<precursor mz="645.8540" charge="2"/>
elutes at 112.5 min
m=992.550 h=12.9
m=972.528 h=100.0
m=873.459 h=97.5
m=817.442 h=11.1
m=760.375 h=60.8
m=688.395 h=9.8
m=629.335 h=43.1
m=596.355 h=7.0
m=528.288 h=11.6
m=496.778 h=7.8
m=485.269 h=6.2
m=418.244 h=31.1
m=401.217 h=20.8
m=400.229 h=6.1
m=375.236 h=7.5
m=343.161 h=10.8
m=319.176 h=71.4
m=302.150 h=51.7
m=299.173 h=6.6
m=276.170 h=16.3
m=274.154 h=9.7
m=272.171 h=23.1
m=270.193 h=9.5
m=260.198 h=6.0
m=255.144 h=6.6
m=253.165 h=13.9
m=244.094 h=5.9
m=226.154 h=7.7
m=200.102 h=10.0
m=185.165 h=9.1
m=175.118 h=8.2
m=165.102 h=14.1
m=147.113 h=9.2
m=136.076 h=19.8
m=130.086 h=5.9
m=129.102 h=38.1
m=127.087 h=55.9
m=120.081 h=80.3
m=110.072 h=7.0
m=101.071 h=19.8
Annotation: y1+ +R at 175.118, y2+ +P at 272.171, y3+ +Q at 400.229, y4+ +Q at 528.288, y5+ +T at 629.335, y6+ +M at 760.375, y7+ +L at 873.459, y8+ +V at 972.528, b2+ +[Carbamyl]-FK at 319.176, b3+ +V at 418.244, y2-NH3+ at 255.144, b2-NH3+ at 302.150, b3-NH3+ at 401.217, immonium Q at 101.071, immonium F at 120.081
Ranking:
* [Carbamyl]-FKVLMTQQPR (confidence 0.99)
Molecular formula: C57H95N17O15S; Mass error: +1.6 ppm; Matched intensity: 67%; Bond coverage: 8 of 9; Protein: H/ACA ribonucleoprotein complex subunit 3 (NOP10, Q9NPE3); Protein positions: 52-61; Neutral mass: 1289.693 Da

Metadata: Sample species: Homo sapiens. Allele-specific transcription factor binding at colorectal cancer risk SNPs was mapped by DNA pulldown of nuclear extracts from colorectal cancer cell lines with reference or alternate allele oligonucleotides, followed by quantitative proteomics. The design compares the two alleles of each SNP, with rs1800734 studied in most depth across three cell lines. The sample: strain: LoVo. The digest was prepared with trypsin. Fragment ions were generated by HCD.